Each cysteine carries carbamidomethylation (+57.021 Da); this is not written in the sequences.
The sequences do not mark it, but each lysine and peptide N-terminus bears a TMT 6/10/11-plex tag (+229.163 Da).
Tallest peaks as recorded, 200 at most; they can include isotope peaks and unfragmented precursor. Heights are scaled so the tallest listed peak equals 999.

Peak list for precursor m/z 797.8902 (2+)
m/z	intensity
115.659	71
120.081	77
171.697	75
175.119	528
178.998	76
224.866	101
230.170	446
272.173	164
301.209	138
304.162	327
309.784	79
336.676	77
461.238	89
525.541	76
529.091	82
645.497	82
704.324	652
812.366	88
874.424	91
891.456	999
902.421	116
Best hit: ACQDPTIFEER - very strong
Modifications: only the fixed ones | Formula: C65[13C]4H108N17[15N]O23S | Calculated mass: 1593.7660 Da | Bond coverage: 6 of 10 | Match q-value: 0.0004 | Measured neutral mass: 1593.766 Da | Order not shown by the fragments: Q3-D4, P5-T6, I7-E9
Peaks accounted for:
Imm-F 120.081
y1 175.119
intact tag 230.170
b1 301.209
y2 304.162
b2 461.238
b4 704.324
y7-NH3 874.424
y7 891.456
b6 902.421

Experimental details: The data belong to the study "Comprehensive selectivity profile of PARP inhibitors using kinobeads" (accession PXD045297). The sample was obtained from Homo sapiens. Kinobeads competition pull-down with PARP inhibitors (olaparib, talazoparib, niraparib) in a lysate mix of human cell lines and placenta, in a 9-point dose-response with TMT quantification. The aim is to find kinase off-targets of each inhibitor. Digestion was done with trypsin.